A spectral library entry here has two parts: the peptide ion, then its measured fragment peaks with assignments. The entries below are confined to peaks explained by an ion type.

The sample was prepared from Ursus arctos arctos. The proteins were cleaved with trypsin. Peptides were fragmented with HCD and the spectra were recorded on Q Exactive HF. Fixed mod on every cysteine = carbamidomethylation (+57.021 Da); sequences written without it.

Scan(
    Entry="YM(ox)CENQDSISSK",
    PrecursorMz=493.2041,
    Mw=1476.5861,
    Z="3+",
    Mz=np.array([102.06, 129.10, 130.09, 133.04, 136.08, 147.11, 173.13, 201.12, 216.13, 234.15, 247.11, 290.08, 303.16, 311.11, 321.18, 404.12, 407.14, 434.26, 471.14, 521.29, 600.18, 618.31, 636.32, 714.23, 747.35]),
    y=np.array([0.37, 0.65, 0.23, 0.13, 0.49, 0.41, 0.14, 0.07, 0.09, 0.38, 0.08, 0.10, 0.07, 0.38, 1.00, 0.12, 0.08, 0.25, 0.28, 0.45, 0.14, 0.08, 0.40, 0.08, 0.11]),
    label=["imm E", "y1-H2O", "y1-NH3", "imm C(cam)", "imm Y", "y1", "int. SI-CO", "int. SI", "y2-H2O", "y2", "b2-CH4SO", "int. CE", "y3-H2O", "b2", "y3", "int. CEN", "b3-CH4SO", "y4", "b3", "y5", "b4", "y6-H2O", "y6", "b5", "y7-NH3"]
)
Reliability: 99%

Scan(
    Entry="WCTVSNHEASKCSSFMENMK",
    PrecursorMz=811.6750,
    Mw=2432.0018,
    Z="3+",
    Mz=np.array([278.15, 319.12, 347.12, 392.20, 521.24, 652.28, 799.35, 806.00, 843.36, 886.38, 935.37, 943.90, 973.40, 993.43, 1035.44, 1043.96, 1068.42, 1115.43, 1123.97, 1133.44, 1135.45, 1261.55, 1348.58, 1419.59, 1548.65]),
    y=np.array([0.34, 0.38, 0.63, 0.68, 0.27, 0.51, 0.45, 0.38, 0.20, 0.43, 0.37, 0.65, 0.78, 0.38, 0.30, 1.00, 0.23, 0.29, 0.42, 0.66, 0.22, 0.27, 0.35, 0.40, 0.23]),
    label=["y2", "a2", "b2", "y3", "y4", "y5", "y6", "prec-NH3³⁺", "y14²⁺", "y7", "y16-NH3²⁺", "y16²⁺", "y8", "y17²⁺", "y18-NH3²⁺", "y18²⁺", "b9-NH3", "y9-H2O", "y19²⁺", "y9", "b19-NH3²⁺", "y10", "y11", "y12", "y13"]
)
Reliability: 99%

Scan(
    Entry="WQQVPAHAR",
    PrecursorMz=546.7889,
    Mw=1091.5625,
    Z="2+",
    Mz=np.array([84.04, 101.07, 110.07, 159.09, 175.12, 276.16, 298.12, 315.15, 383.21, 443.20, 445.24, 534.28, 538.27, 551.30, 650.37, 761.40, 778.43, 889.47, 906.49]),
    y=np.array([0.12, 0.22, 0.13, 0.57, 0.15, 0.08, 0.27, 0.30, 0.06, 0.16, 0.07, 0.09, 0.10, 1.00, 0.28, 0.09, 0.62, 0.20, 0.08]),
    label=["imm Q-NH3", "imm Q", "imm H", "imm W", "y1", "y5²⁺", "b2-NH3", "b2", "y3", "b3", "y8-NH3²⁺", "y5-NH3", "prec-NH3²⁺", "y5", "y6", "y7-NH3", "y7", "y8-NH3", "y8"]
)
Reliability: 99%